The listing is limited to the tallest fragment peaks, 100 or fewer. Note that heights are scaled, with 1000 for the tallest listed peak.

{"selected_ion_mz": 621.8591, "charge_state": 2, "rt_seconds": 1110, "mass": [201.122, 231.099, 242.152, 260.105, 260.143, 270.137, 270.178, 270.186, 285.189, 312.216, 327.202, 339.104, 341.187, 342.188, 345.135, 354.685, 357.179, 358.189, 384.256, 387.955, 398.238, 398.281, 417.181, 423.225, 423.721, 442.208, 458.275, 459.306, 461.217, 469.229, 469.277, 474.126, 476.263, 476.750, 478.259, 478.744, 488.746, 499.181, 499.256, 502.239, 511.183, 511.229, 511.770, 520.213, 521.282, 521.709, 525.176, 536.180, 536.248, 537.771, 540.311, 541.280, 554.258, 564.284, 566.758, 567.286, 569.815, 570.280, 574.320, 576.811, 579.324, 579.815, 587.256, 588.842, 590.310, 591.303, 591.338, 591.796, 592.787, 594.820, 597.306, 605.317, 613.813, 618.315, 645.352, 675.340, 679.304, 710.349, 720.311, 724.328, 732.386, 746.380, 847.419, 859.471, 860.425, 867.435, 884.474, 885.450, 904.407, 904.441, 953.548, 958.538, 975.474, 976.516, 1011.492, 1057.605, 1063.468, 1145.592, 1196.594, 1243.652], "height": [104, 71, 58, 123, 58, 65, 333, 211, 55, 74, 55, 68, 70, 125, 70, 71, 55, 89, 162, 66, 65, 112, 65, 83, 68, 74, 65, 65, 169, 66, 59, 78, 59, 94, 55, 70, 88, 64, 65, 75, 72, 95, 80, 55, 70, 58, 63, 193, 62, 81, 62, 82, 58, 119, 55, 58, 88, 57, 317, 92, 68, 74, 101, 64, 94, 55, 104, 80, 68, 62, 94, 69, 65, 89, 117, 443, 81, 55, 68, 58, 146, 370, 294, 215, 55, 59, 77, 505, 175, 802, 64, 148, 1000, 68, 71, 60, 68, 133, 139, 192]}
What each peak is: y5 = 618.315; y6 = 675.340; y7 = 746.380; y8 = 859.471; y9 = 958.538; y10 = 1057.605; b3 = 285.189; b4 = 384.256
Ranking:
  GKVVIAGQDVTR (prob. 90%)
Chemical formula: C53H95N17O17
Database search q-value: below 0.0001
Protein: ABC transporter, ATP-binding protein (BruAb1_2031, Q57AK2)
Protein's organism: Brucella abortus
Residues whose order the peaks leave open: G1-K2, Q8-R12
Looks chimeric with: VAVAGDSAGEGLAK (2+, m/z 622.83): b5 = 398.238; y6 = 574.320; y7 = 645.352; y8 = 732.386; y9 = 847.419; y10 = 904.441; y11 = 975.474

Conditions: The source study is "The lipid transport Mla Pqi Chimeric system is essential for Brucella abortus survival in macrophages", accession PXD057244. Biological source: Brucella abortus. The sample: material: cell lysate; extract: Strep-tag affinity pull-down of MpcA (MagStrep XT beads). Proteolysis: trypsin. Spectrometer: timsTOF Pro.